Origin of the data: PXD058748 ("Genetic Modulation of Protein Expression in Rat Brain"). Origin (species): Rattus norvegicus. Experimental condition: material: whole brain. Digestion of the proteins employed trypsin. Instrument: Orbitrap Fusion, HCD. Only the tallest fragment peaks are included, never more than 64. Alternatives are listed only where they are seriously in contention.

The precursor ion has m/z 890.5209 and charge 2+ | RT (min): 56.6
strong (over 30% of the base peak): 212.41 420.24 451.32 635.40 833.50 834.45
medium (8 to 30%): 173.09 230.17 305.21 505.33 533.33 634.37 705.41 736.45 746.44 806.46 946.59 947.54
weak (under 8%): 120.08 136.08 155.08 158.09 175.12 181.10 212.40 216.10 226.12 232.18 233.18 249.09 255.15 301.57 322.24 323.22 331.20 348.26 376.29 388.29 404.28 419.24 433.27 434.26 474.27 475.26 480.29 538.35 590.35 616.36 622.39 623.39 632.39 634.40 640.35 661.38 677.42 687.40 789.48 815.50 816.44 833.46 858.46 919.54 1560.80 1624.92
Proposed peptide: (tmtpro)-DITAELPTPSK(tmtpro)
Confidence: 99%
Runners-up: n/a
PTMs: a TMTpro tag on the N-terminus and a TMTpro tag on K11 | Calculated mass: 1779.0275 Da | Precursor error: -0.1 ppm | Explained intensity: 74% | Cleavages seen: 10 of 10 | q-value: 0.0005
Fragment ions:
155.08,internal-TA-H2O
173.09,internal-TA
305.21,intact tag
420.24,b1
451.32,y1
505.33,a2
533.33,b2
538.35,y2
616.36,b3-H2O
634.37,b3
635.40,y3
677.42,a4
687.40,b4-H2O
705.41,b4
736.45,y4
806.46,a5
815.50,y5-H2O
816.44,b5-H2O
833.50,y5
834.45,b5
919.54,a6
946.59,y6
947.54,b6